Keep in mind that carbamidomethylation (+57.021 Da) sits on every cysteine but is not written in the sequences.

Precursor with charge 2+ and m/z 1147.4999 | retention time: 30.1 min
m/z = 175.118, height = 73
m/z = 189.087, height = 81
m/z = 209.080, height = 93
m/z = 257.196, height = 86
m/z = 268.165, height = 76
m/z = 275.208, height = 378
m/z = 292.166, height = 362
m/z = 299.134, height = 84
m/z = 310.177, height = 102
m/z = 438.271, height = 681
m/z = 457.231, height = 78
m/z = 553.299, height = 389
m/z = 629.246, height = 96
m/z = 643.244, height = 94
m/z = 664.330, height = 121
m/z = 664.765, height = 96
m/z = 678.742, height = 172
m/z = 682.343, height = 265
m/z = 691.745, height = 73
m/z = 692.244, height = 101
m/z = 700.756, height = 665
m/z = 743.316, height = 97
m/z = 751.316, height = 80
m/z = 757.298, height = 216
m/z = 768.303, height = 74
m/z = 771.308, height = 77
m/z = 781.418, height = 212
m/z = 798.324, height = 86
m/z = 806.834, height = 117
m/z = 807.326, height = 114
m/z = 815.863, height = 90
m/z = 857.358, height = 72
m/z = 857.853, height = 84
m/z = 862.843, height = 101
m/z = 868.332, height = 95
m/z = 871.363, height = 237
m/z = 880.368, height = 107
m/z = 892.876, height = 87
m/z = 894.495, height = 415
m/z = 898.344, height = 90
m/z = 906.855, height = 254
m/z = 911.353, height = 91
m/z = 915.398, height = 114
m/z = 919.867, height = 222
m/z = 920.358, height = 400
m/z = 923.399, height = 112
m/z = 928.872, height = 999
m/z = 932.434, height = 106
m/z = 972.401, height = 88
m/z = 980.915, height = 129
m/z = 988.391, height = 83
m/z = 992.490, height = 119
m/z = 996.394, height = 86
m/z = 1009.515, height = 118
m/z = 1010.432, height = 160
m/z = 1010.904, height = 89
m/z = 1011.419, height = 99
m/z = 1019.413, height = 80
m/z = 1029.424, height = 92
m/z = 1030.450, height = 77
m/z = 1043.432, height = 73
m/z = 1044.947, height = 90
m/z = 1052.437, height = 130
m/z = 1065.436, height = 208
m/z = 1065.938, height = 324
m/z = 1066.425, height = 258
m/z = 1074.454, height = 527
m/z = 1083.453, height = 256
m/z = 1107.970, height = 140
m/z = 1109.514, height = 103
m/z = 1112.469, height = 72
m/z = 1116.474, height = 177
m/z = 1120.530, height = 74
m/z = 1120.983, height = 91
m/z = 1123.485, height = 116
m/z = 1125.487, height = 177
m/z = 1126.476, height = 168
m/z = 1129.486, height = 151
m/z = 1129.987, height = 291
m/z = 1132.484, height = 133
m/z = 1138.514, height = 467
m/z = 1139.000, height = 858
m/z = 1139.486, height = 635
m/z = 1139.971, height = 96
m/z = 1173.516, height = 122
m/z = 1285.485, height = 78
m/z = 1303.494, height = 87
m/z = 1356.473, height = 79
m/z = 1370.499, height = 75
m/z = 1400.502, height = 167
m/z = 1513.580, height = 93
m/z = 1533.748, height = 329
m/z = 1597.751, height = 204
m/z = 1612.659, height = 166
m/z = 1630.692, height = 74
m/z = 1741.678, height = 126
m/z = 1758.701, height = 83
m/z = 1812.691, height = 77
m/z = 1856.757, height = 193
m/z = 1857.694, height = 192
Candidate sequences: {"TSQNSELNNMQDLVEDYKK plus a calcium ion in place of two protons (+37.947 Da), site not determined": 0.90}
Species: Homo sapiens
Fragment assignments: 1139.000 is parent-NH3²⁺, 438.271 is y3, 1074.454 is b18²⁺, 1138.514 is parent-H2O²⁺, 894.495 is y7, 553.299 is y4, 275.208 is y2, 1065.938 is b18-NH3²⁺, 682.343 is y5, 781.418 is y6, 1065.436 is b18-H2O²⁺, 1856.757 is b16, 1400.502 is b12, 1612.659 is b14, 980.915 is y16-NH3²⁺, 1741.678 is b15, 664.330 is y5-H2O, 992.490 is y8-NH3, 1009.515 is y8, 923.399 is y15-H2O²⁺, 880.368 is y14-NH3²⁺, 1513.580 is b13, 1044.947 is y17-NH3²⁺, 257.196 is y2-H2O, 299.134 is b3-H2O, 189.087 is b2, 1285.485 is b11, 457.231 is internal DLVE, 1120.530 is y9-NH3

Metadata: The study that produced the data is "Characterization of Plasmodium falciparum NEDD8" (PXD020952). The sample was sourced from Plasmodium falciparum D10. Conditions of this sample: strain: D10; material: asexual erythrocytic stage parasites (saponin-isolated); treatment: anti-HA immunoprecipitation; medium: RPMI1640-albumax in human erythrocytes; time: asynchronous culture; extract: anti-HA immunoprecipitate, in-gel trypsin digest. enzyme=trypsin. Note that the data were acquired on Q Exactive HF with HCD fragmentation.